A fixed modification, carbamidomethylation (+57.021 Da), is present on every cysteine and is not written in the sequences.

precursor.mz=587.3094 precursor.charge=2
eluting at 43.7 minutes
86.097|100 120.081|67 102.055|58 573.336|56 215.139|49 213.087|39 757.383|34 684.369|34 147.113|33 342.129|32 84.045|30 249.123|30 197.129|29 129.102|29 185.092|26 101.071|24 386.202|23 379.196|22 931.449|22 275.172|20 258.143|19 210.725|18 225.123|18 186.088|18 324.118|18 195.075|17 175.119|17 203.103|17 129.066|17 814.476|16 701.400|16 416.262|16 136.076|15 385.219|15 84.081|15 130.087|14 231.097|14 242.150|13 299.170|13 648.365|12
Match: ETELQGLQQK
Assignment confidence: 99%
Molecular formula: C49H84N14O19
Bond coverage: 6 of 9
Peaks accounted for: {"imm(E-H2O)": 84.045, "imm(K-NH3)": 84.081, "imm(L/I)": 86.097, "imm(Q)": 101.071, "a1": 102.055, "y1-H2O": 129.102, "y1-NH3": 130.087, "y1": 147.113, "int. QG": 186.088, "a2": 203.103, "b2-H2O": 213.087, "b2": 231.097, "int. LQ": 242.150, "y2-NH3": 258.143, "y2": 275.172, "int. LQG": 299.170, "b3-H2O": 342.129, "y3-H2O": 385.219, "y3-NH3": 386.202, "y5": 573.336, "y6-NH3": 684.369, "y6": 701.400, "y7": 814.476}

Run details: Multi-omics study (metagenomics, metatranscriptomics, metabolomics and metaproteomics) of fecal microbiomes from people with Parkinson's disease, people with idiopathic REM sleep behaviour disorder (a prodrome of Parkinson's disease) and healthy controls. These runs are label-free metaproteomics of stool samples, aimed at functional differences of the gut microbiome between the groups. Sample conditions: organism: human gut metagenome; material: feces. Digested with trypsin. The data come from Q Exactive HF.